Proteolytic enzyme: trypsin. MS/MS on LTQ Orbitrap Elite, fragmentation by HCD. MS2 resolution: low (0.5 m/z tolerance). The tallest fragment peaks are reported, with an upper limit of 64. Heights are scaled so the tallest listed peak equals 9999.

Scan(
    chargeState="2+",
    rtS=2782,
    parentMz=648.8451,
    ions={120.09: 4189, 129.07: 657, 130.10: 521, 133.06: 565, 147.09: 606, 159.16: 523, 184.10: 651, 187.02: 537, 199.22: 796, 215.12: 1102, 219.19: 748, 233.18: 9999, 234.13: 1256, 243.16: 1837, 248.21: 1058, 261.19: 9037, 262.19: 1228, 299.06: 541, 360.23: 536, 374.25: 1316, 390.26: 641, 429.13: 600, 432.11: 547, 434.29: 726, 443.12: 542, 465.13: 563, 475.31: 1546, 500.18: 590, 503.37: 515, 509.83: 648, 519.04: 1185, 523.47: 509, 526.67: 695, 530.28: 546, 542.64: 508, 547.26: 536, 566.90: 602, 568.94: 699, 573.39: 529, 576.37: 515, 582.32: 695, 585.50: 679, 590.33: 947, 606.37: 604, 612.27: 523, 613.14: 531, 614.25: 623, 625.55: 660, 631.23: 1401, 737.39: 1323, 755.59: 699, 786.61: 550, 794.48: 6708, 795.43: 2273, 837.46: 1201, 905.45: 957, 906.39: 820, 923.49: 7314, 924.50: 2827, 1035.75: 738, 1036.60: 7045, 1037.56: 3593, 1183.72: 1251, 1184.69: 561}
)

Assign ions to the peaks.
| m/z | ion |
|---|---|
| 233.18 | a2 |
| 261.19 | b2 |
| 923.49 | y8 |
| 1036.60 | y9 |
| 794.48 | y7 |
| 120.09 | immonium F |
| 1037.56 | y9 13C |
| 924.50 | y8 13C |
| 795.43 | y7 13C |
| 243.16 | b2-H2O |
| 475.31 | y4 |
| 737.39 | y6 |
| 374.25 | b3 |
| 1183.72 | y10 |
| 519.04 | y9 2+ |
| 248.21 | y2 |
| 905.45 | y8-H2O |
| 590.33 | y5 |
| 129.07 | y1-H2O |
| 147.09 | y1 |
| 1184.69 | y10 13C |
| 573.39 | y5-NH3 |
| 503.37 | b4 |

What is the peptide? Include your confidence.
1. LFIEGFDNITK, 0.99

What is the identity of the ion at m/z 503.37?
What appears at m/z 503.37 is b4, namely the first 4 residues (LFIE), charge 1+.

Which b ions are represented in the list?
b2, b3 and b4.

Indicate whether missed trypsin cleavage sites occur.
None.